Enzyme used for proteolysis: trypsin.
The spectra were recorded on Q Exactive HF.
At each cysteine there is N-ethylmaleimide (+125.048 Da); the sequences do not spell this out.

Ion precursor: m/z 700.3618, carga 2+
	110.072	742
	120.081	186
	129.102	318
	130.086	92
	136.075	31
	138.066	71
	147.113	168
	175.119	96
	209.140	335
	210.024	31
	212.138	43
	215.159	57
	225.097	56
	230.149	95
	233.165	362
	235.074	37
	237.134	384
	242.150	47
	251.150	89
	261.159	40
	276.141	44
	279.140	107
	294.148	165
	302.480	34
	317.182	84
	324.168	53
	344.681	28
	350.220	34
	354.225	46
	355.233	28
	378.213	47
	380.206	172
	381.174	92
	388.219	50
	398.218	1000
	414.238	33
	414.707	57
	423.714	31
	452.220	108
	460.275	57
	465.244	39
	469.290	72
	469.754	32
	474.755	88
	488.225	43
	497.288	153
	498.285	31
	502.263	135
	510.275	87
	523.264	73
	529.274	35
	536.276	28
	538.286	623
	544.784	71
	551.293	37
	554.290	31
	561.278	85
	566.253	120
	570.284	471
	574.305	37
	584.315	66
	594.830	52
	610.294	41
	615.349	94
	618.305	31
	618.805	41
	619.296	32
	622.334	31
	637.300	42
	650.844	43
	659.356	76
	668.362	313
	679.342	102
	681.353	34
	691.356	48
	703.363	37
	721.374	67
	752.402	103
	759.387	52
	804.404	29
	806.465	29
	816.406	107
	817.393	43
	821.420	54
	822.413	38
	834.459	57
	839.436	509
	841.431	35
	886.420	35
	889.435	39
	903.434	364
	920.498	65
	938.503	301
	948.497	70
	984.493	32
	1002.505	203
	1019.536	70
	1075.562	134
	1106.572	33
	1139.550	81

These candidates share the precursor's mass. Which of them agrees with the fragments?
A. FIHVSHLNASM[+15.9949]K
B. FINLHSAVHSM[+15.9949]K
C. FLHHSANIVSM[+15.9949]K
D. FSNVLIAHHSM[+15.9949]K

Choice A, FIHVSHLNASM[+15.9949]K.

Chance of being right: 0.99
Peak annotations:
398.218,b3
110.072,imm. H
538.286,y10-CH4SO++
839.436,y8-CH4SO
570.284,y10++
237.134,int(HV)
903.434,y8
233.165,a2
209.140,int(HV-CO)
129.102,y1-H2O
668.362,precursor-CH4SO++
938.503,y9-CH4SO
1002.505,y9
120.081,imm. F
380.206,b3-H2O
147.113,y1
294.148,y2
497.288,b4
502.263,y5-CH4SO
1075.562,y10-CH4SO
566.253,y5
452.220,y4
816.406,y7
752.402,y7-CH4SO
679.342,y6
230.149,y2-CH4SO
615.349,y6-CH4SO
381.174,y3
130.086,y1-NH3
251.150,int(IH)
474.755,b8++
510.275,b9++
561.278,y10-H2O++
317.182,y3-CH4SO
1139.550,y10
469.290,a4
544.784,b10-H2O++
1019.536,b9
948.497,b8
721.374,b6
584.315,b5
834.459,b7
225.097,int(SH)
324.168,int(HVS)
388.219,y4-CH4SO
691.356,precursor-H2O++
618.805,b11-NH3++
261.159,b2
703.363,b6-H2O
235.074,int(SM[+15.9949])
886.420,y8-NH3
350.220,int(IHV)
1106.572,b10
984.493,y9-H2O
618.305,b11-H2O++
806.465,a7